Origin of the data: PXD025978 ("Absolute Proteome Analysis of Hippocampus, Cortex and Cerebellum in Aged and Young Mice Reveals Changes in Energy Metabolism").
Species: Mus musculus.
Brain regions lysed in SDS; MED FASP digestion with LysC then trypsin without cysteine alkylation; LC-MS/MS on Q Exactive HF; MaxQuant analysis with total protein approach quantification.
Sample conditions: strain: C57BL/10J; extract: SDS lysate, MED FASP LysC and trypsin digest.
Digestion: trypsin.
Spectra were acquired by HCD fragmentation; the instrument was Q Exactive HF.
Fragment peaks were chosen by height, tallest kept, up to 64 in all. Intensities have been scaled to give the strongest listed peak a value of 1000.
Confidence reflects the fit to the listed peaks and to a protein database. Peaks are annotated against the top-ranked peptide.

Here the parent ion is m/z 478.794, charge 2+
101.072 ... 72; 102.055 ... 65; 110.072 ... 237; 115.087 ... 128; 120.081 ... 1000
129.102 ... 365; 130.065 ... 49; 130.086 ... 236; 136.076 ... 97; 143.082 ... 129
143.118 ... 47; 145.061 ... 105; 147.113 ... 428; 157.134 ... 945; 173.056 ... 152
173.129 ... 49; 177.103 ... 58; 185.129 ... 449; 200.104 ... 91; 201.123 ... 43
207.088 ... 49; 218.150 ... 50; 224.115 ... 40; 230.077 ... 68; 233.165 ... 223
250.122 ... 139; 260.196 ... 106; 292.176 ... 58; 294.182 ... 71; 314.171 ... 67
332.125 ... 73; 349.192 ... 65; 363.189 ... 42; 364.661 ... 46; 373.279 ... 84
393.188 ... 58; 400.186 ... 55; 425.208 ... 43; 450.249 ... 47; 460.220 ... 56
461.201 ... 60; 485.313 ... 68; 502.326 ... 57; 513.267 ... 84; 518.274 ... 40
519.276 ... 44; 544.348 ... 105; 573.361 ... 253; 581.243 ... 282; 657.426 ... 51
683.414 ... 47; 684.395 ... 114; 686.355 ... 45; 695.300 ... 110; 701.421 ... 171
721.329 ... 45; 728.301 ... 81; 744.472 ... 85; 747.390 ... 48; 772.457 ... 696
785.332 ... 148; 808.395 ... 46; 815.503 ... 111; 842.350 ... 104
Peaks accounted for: {"y(1) +K": 147.11, "y(2) +L": 260.20, "y(3) +L": 373.28, "y(4) +E": 502.33, "y(5) +A": 573.36, "y(6) +Q": 701.42, "y(7) +A": 772.46, "b(2) +AL": 185.13, "y(1)-H2O": 129.10, "y(1)-NH3": 130.09, "y(6)-H2O": 683.41, "y(6)-NH3": 684.40, "a(2)": 157.13, "int AEL": 314.17, "int AQAE": 400.19, "imm. Q": 101.07, "imm. E": 102.06}
Best candidate: ALAQAELLK
Chance of being right: 0.99
Calculated monoisotopic mass: 955.5702 Da
Explained intensity: 46%
Backbone bonds with an ion: 7 of 8
Protein: Secretory carrier-associated membrane protein 1 (Scamp1, Q8K021)
Organism: Mus musculus
Precursor neutral mass: 955.573 Da